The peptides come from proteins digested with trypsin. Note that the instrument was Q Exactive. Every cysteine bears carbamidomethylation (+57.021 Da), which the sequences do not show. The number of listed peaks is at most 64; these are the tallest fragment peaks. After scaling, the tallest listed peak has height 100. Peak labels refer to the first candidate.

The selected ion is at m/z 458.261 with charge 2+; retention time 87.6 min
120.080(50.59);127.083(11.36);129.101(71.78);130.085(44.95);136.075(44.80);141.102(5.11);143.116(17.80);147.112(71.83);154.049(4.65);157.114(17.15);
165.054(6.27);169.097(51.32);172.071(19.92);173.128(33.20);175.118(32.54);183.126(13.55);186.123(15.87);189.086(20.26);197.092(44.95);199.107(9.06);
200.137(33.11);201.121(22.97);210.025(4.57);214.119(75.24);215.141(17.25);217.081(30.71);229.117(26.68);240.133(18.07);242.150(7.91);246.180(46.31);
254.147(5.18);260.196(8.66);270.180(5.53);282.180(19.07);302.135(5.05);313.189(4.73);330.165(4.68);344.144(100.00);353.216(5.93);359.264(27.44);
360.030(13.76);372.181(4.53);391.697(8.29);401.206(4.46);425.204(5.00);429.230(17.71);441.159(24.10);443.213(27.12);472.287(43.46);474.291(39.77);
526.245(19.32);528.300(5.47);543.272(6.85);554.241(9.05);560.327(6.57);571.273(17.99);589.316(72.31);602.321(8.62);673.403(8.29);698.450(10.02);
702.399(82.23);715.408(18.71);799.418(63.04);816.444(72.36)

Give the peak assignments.
147.112 = y1 +K | 246.180 = y2 +V | 359.264 = y3 +L | 474.291 = y4 +D | 589.316 = y5 +D | 702.399 = y6 +I | 816.444 = y7 +N | 214.119 = b2 +VN | 129.101 = y1-H2O | 130.085 = y1-NH3 | 799.418 = y7-NH3 | 197.092 = b2-NH3 | 425.204 = b4-NH3 | 186.123 = a2 | 201.121 = int ID-CO | 229.117 = int ID | 344.144 = int IDD | 443.213 = int DDLV

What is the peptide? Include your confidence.
* VNIDDLVK, near certain

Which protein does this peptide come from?
Mitochondrial proton/calcium exchanger protein (LETM1, O95202), residues 683 to 690.